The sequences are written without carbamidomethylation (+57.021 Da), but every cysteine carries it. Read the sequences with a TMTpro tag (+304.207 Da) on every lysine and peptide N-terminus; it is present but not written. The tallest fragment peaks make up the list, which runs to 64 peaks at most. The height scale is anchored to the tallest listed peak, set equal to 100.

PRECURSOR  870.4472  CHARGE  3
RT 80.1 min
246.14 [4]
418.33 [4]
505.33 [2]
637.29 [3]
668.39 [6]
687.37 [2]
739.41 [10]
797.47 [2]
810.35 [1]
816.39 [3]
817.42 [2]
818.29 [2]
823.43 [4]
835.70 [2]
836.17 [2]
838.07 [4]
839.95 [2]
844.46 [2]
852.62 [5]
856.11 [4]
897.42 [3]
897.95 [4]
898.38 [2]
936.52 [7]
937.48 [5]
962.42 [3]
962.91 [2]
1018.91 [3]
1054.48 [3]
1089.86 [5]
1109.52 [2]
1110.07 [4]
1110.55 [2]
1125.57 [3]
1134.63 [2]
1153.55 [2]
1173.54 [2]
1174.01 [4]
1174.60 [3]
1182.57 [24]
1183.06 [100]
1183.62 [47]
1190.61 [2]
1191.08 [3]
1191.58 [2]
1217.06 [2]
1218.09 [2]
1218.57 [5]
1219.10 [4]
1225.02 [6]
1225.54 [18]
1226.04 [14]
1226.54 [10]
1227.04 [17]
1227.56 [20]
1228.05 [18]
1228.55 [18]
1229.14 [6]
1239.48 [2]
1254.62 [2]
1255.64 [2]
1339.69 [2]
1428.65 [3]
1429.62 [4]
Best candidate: SSASWLPTGFPSRDELAAADAR
Chance of being right: 90%
Molecular formula: C108[13C]7H178N30[15N]2O37
Matched intensity: 32%
Bond coverage: 10 of 21
Source protein: HipA-like kinase domain-containing protein (KY5_6600, A0A291QJ90)
Organism: Streptomyces formicae
Neutral mass: 2608.320 Da
Peak annotations: 246.14 = y2, 637.29 = b4, 816.39 = y8, 823.43 = b5, 839.95 = b13(2+), 897.42 = b14(2+), 936.52 = b6, 937.48 = b6 isotope, 1089.86 = b18(2+), 1134.63 = b8, 1174.60 = y11, 1183.06 = b20(2+), 1191.58 = b9

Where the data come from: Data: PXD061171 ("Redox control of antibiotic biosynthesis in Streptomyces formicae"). Origin (species): Streptomyces formicae. Recorded for this sample: material: whole-cell biomass; medium: SFM agar; time: 5 days growth. Proteins were cut into peptides with trypsin. The fragmentation method was CID, and the measurements were made on Orbitrap Eclipse. MS2 resolution: low (0.5 m/z tolerance).